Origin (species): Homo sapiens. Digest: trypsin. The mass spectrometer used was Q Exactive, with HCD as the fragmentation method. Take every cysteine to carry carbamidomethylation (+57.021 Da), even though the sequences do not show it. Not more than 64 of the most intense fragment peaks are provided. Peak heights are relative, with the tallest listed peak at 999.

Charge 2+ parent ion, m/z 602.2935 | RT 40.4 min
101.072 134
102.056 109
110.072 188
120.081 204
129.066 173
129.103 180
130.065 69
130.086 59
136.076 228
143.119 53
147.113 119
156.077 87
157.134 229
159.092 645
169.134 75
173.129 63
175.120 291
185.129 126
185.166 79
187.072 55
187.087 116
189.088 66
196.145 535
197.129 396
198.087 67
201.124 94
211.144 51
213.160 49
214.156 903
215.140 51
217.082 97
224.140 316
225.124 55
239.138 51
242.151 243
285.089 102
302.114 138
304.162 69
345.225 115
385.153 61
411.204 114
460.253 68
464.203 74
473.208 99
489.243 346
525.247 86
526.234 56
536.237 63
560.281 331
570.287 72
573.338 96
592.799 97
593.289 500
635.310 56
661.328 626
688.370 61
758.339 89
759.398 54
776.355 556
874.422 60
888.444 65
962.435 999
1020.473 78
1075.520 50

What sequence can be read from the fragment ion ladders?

Precursor: m/z 602.2935; charge: 2+; neutral mass: 1202.572 Da.

The y ladder begins at 19.018 (water plus a proton) and is read from the C-terminus:
y1 175.120: +156.102 = R
y2 304.162: +129.042 = E
y4 489.243: +185.081 = tentatively A + N, or G + Q, order unknown
y5 560.281: +71.038 = A
y6 661.328: +101.047 = T
y7 776.355: +115.027 = D
y8 962.435: +186.080 = W
y9 1075.520: +113.085 = L/I
The gap from the last y ion to the whole peptide (MH+) is 128.06, which corresponds to Q

Result: QLWDTA<185.081>ER, incomplete where a mass is shown. L = Leu or Ile.

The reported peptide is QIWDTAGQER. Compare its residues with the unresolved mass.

- GQ: calculated 185.080, observed 185.081
The whole peptide comes to 1202.568 Da, against 1202.572 measured.

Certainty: fairly confident
Other candidates: QLWDTAGQER, doubtful
Identified fragments (top candidate): 962.44 [y8], 214.16 [a2], 159.09 [W immonium], 661.33 [y6], 776.36 [y7], 593.29 [precursor-H2O++], 489.24 [y4], 560.28 [y5], 224.14 [b2-H2O], 175.12 [y1], 242.15 [b2], 129.07 [int(AG)], 302.11 [int(WD)], 101.07 [a1], 411.20 [b3-NH3], 102.06 [E immonium], 473.21 [y8-NH3++], 217.08 [int(DT)], 758.34 [y7-H2O], 525.25 [b4-H2O], 304.16 [y2], 189.09 [int(DT-CO)], 526.23 [b4-NH3], 225.12 [b2-NH3], 1075.52 [y9]